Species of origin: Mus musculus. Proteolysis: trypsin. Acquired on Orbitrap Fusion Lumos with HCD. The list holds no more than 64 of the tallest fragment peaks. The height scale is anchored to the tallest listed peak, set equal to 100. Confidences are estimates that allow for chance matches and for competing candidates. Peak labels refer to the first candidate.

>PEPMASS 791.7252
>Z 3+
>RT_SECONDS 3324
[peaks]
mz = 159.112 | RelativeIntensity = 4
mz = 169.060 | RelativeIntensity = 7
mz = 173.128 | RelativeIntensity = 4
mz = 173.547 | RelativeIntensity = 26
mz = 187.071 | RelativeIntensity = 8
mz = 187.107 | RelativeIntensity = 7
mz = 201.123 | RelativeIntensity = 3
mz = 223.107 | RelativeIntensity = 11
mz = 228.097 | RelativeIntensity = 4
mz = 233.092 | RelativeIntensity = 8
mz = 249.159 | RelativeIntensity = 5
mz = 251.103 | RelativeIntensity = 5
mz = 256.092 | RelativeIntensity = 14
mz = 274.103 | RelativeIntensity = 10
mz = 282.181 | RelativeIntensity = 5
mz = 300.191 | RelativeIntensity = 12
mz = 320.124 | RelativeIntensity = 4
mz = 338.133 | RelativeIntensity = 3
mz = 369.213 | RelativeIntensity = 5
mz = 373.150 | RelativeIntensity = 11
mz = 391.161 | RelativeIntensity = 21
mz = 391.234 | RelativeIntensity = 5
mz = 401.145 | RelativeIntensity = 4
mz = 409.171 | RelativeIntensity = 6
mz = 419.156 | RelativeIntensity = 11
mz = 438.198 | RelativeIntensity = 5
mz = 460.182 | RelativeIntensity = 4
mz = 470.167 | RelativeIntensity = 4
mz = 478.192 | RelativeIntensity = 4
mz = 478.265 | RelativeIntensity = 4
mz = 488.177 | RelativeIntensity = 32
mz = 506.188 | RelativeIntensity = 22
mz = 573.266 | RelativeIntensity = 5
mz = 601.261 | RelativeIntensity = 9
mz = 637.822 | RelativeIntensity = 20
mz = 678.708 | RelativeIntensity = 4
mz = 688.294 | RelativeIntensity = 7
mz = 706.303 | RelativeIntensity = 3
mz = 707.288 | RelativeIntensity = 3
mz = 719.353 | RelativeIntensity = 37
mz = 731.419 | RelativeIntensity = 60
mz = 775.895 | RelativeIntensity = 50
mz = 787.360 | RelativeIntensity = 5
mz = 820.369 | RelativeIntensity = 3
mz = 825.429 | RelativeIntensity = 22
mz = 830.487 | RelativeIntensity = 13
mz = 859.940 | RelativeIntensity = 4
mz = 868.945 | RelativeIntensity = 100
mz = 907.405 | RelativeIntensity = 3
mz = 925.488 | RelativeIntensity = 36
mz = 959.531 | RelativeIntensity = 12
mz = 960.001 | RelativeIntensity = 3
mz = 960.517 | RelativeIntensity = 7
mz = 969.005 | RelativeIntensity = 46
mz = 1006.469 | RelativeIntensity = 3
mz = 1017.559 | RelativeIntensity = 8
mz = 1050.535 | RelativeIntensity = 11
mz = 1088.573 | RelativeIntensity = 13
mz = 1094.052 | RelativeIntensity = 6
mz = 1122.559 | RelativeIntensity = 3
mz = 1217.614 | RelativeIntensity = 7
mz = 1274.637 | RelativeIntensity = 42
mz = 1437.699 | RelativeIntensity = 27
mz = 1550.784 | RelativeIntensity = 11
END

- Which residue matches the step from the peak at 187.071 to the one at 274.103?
  The gap is 87.032, which matches serine (S), residue mass 87.032.

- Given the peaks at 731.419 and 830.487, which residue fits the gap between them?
  Subtraction gives 99.068, which matches the residue mass of valine (V) (99.068).

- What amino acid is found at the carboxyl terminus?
  K, lysine.

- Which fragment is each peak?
  159.11	int. SV-CO
169.06	b2-H2O
173.13	int. SI-CO
187.07	b2
187.11	int. SV
201.12	int. SI
223.11	int. SY-CO
233.09	int. SY-H2O
251.10	int. SY
256.09	b3-H2O
274.10	b3
282.18	int. ISV-H2O
300.19	int. ISV
320.12	int. SYS-H2O
338.13	int. SYS
391.23	y3
419.16	b4-H2O
478.27	y4
506.19	b5-H2O
637.82	y11++
706.30	b7-H2O
719.35	y12++
731.42	y6
775.90	y13++
825.43	y14++
830.49	y7
859.94	y15-H2O++
868.95	y15++
925.49	y16++
959.53	y8
960.00	y17-H2O++
969.01	y17++
1050.54	y18++
1088.57	y9
1094.05	y19++
1122.56	y20++
1217.61	y10
1274.64	y11
1437.70	y12
1550.78	y13

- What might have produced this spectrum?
  EGSYSISVLYGEEEVPRSPFK
ID confidence: 99%

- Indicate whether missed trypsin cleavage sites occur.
  After R17; 1 in total.

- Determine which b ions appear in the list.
  b2 and b3.